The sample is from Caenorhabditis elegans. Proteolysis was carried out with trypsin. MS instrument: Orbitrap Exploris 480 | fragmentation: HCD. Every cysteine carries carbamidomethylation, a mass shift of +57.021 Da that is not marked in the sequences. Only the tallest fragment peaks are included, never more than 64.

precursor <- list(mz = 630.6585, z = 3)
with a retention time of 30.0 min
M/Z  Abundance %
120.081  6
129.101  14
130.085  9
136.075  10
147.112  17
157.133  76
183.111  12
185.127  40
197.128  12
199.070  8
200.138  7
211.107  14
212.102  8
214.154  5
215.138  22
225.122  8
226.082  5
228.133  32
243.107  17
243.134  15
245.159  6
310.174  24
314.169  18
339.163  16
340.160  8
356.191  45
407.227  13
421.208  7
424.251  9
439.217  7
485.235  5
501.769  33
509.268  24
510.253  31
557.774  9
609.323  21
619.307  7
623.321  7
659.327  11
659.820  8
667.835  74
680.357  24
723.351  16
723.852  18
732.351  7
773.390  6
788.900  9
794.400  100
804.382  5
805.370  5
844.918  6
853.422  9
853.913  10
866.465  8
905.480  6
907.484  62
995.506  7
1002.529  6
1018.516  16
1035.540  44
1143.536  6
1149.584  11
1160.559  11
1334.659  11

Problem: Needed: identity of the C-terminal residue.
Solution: K = lysine.

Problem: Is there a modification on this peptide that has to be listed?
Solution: Negative.

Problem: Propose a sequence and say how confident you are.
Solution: ALELEPNQESYKNNLK
Certainty: high

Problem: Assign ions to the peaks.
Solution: y1 = 147.112, y7 = 866.465, y8 = 995.506, y10++ = 619.307, y11 = 1334.659, y11++ = 667.835, y12++ = 732.351, y13++ = 788.900, y14++ = 853.422, b2 = 185.127, b3 = 314.169, y1-H2O = 129.101, y1-NH3 = 130.085, y11-NH3++ = 659.327, y12-H2O++ = 723.351, y12-NH3++ = 723.852, y14-NH3++ = 844.918, a2 = 157.133, int PNQ = 340.160, Y immonium = 136.075

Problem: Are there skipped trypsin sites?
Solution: Yes, 1: after K12.

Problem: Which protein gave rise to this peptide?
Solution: SGTA homodimerisation domain-containing protein (sgt-1, Q21746), residues 198 to 213.

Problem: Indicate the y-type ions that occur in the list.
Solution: y1, y7, y8, y10, y11, y12, y13 and y14.

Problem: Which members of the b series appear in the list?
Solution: b2 and b3.